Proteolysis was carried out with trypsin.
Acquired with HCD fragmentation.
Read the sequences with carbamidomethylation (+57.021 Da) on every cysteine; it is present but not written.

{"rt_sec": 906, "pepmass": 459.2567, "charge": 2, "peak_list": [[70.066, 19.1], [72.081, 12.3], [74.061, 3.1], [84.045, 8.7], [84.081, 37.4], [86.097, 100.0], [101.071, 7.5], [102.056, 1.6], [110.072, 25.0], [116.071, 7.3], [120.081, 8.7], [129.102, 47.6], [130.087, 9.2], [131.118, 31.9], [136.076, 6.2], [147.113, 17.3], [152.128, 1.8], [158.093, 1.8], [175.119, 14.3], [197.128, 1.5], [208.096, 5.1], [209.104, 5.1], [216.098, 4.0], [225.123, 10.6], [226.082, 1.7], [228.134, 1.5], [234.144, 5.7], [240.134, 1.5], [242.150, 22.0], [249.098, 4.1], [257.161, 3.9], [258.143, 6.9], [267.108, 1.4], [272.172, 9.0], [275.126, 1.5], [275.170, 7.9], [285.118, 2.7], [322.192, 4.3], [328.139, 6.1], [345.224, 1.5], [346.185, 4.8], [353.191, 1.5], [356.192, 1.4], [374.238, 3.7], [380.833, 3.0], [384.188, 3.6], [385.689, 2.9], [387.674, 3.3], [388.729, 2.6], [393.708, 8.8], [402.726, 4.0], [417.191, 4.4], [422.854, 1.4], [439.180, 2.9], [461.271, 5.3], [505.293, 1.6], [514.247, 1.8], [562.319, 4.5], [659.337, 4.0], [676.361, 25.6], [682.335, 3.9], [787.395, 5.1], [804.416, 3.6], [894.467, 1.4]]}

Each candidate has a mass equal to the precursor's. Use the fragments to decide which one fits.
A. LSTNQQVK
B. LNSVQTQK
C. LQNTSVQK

(C)
Totals of matched b and y ions: 3 for A, 4 for B and 9 for C.

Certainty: 0.99
Peaks accounted for: imm. V = 72.081; imm. T = 74.061; imm. Q-NH3 = 84.045; imm. K-NH3 = 84.081; imm. L/I = 86.097; imm. Q = 101.071; y1-H2O = 129.102; y1-NH3 = 130.087; y1 = 147.113; int NT = 216.098; b2-NH3 = 225.123; int VQ = 228.134; b2 = 242.150; y2-H2O = 257.161; y2-NH3 = 258.143; y2 = 275.170; b3 = 356.192; y3 = 374.238; y7-H2O 2+ = 393.708; y4 = 461.271; y5 = 562.319; y6-NH3 = 659.337; y6 = 676.361; y7-NH3 = 787.395; y7 = 804.416